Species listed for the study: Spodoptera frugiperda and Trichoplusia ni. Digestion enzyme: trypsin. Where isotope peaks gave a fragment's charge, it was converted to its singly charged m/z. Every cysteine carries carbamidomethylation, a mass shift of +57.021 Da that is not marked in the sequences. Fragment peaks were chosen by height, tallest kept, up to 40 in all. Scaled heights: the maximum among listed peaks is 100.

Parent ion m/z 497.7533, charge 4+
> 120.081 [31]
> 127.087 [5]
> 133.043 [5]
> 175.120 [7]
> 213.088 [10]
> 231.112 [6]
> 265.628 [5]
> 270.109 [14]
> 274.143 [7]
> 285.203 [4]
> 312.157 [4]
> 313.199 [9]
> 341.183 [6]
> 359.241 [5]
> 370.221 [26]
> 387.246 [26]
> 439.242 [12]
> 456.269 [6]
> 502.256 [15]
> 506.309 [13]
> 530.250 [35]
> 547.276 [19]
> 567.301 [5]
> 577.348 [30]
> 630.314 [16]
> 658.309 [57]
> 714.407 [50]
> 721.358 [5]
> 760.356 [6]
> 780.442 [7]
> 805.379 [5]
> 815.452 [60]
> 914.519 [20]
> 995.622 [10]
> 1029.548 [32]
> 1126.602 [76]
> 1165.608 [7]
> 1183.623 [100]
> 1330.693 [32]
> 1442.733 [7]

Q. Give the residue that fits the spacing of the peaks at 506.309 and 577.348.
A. A residue mass of 71.037, that of alanine (A), matches the observed gap of 71.039.

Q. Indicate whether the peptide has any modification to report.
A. None.

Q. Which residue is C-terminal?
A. R, arginine.

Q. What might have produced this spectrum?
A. RGVGCQFGPDVTHAFLAR
Posterior probability: 99%

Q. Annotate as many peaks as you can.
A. {"175.120": "y1 +R", "359.241": "y3 +LA", "506.309": "y4 +F", "577.348": "y5 +A", "714.407": "y6 +H", "815.452": "y7 +T", "914.519": "y8 +V", "1029.548": "y9 +D", "1126.602": "y10 +P", "1183.623": "y11 +G", "1330.693": "y12 +F", "313.199": "b3 +RGV", "370.221": "b4 +G", "530.250": "b5 +C", "265.628": "b5 2+", "658.309": "b6 +Q", "805.379": "b7 +F", "1165.608": "y11-H2O", "285.203": "a3", "502.256": "a5", "630.314": "a6", "213.088": "internal PD", "270.109": "internal GPD", "312.157": "internal PDV", "120.081": "imm F", "133.043": "imm C(cam)"}

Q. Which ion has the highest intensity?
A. That's y11 at m/z 1183.623, in other words the last 11 residues (GPDVTHAFLAR), charge 1+.

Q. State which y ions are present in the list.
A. y1, y3, y4, y5, y6, y7, y8, y9, y10, y11 and y12.